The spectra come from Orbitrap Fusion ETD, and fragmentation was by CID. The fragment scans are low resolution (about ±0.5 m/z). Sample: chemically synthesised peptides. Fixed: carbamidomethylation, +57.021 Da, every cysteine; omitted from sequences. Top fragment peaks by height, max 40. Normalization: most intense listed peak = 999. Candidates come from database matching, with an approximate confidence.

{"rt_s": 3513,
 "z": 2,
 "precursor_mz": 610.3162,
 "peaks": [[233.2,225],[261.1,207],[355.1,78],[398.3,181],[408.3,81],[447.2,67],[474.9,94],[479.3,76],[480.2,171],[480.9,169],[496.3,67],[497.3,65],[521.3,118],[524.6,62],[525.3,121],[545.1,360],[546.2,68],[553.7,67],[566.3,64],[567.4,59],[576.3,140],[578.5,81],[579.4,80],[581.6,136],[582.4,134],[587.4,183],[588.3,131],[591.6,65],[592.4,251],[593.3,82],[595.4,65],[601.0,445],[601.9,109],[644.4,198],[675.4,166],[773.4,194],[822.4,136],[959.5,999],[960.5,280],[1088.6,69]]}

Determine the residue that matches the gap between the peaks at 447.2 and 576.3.
Taking the difference yields 129.1, in agreement with glutamate (E), residue mass 129.0.

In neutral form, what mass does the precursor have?
The m/z less the proton mass (1.00728), all multiplied by 2, is 1218.618 Da.

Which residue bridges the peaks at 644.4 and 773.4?
The peaks are 129.0 apart, matching glutamate (E) with residue mass 129.0.

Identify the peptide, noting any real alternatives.
IFWEVFHEL, probability 0.99

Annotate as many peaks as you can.
* 233.2 = a2
* 261.1 = y2 or b2
* 398.3 = y3
* 447.2 = b3
* 480.2 = y7^2 or b7^2
* 545.1 = y4 or b8^2
* 553.7 = y8^2
* 576.3 = b4
* 601.0 = prec-H2O^2
* 644.4 = y5
* 675.4 = b5
* 773.4 = y6
* 822.4 = b6
* 959.5 = y7
* 960.5 = y7+i

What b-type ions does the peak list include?
b3, b4, b5 and b6.

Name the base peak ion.
The peak at m/z 959.5 comes from y7, that is, the last 7 residues (WEVFHEL), charge 1+.

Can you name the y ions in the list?
y3, y5, y6, y7 and y8.

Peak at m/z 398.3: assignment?
Ion: y3. m/z: 398.3. Corresponds to the last 3 residues (HEL), charge 1+.